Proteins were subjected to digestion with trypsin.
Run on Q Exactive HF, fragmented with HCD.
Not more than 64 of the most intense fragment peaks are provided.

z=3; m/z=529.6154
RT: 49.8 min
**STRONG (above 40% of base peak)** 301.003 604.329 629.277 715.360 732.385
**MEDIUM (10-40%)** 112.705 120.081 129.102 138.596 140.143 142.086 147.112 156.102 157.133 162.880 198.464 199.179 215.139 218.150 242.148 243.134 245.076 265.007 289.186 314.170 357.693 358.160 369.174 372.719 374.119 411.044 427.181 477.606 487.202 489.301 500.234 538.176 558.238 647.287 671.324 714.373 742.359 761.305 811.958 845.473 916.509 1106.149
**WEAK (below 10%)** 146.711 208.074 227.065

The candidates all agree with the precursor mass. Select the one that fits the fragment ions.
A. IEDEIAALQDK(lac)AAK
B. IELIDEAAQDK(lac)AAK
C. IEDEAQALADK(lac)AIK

A
The matched b and y ions number 13 for A, 7 for B and 5 for C.

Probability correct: 90%
Interpreted peaks: y1 at 147.112; y2 at 218.150; y3 at 289.186; y4 at 489.301; y5 at 604.329; y6 at 732.385; y7 at 845.473; y8 at 916.509; b2 at 243.134; b3 at 358.160; b4 at 487.202; b6 at 671.324; b7 at 742.359; y1-H2O at 129.102; y6-H2O at 714.373; y6-NH3 at 715.360; y6-H2O 2+ at 357.693; a2 at 215.139; int. ED-H2O at 227.065; int. LQ at 242.148; int. ED at 245.076; int. EIA at 314.170; int. EDE at 374.119